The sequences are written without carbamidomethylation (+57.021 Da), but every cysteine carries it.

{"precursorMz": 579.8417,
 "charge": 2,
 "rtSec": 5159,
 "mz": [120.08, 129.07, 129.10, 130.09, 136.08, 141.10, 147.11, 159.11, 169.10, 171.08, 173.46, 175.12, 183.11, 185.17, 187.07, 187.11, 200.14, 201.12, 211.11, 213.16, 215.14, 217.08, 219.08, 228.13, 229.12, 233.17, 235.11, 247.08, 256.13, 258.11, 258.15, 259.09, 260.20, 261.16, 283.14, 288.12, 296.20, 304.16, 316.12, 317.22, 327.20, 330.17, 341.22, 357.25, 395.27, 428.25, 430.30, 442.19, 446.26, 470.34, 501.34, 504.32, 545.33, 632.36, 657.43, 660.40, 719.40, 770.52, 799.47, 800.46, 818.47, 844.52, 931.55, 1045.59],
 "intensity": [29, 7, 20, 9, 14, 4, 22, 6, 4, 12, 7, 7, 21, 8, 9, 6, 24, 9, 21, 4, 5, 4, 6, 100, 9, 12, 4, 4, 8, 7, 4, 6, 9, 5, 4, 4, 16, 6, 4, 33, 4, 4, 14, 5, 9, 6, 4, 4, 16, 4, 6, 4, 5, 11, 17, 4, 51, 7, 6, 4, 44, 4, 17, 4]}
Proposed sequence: LNIVSSVEGLK
Match confidence: secure
Not ruled out: none
Modified residues: none | Theoretical neutral mass: 1157.6656 Da | Mass error: +2.8 ppm | Explained intensity: 62% | Protein's organism: Fusobacterium nucleatum | Residues whose order the peaks leave open: none
Annotation: 129.10 -> y1-H2O, 130.09 -> y1-NH3, 147.11 -> y1, 159.11 -> VS-CO internal, 169.10 -> VS-H2O internal, 185.17 -> IV-CO internal, 187.07 -> EG internal, 187.11 -> VS internal, 200.14 -> a2, 201.12 -> VE-CO internal, 211.11 -> b2-NH3, 213.16 -> IV internal, 228.13 -> b2, 229.12 -> VE internal, 260.20 -> y2, 317.22 -> y3, 327.20 -> NIV internal, 341.22 -> b3, 428.25 -> y4-H2O, 446.26 -> y4, 545.33 -> y5, 632.36 -> y6, 719.40 -> y7, 818.47 -> y8, 931.55 -> y9, 1045.59 -> y10

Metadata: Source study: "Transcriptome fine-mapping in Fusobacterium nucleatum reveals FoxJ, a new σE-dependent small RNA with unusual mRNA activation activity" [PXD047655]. Organism of origin: Fusobacterium nucleatum subsp. nucleatum ATCC 23726. Proteins were proteolysed with trypsin. Which instrument and fragmentation? Orbitrap Fusion and HCD.